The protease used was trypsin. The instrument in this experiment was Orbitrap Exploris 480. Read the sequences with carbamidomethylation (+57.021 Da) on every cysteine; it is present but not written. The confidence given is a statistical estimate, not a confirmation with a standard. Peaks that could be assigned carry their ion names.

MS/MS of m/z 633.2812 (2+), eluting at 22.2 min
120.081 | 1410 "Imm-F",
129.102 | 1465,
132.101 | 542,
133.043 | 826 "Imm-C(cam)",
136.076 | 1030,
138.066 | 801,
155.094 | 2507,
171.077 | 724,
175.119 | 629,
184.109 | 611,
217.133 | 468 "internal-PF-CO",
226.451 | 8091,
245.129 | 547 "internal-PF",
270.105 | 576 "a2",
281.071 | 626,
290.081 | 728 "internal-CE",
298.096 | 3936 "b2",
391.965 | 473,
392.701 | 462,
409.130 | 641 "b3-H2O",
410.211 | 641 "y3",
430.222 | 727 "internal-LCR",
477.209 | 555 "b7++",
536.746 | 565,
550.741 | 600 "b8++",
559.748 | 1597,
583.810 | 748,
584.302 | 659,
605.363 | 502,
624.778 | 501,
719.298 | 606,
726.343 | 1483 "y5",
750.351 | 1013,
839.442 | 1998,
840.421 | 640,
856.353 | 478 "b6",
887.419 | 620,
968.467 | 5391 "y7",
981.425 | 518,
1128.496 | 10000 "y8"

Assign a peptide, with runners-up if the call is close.
HCELCRPFF, 0.99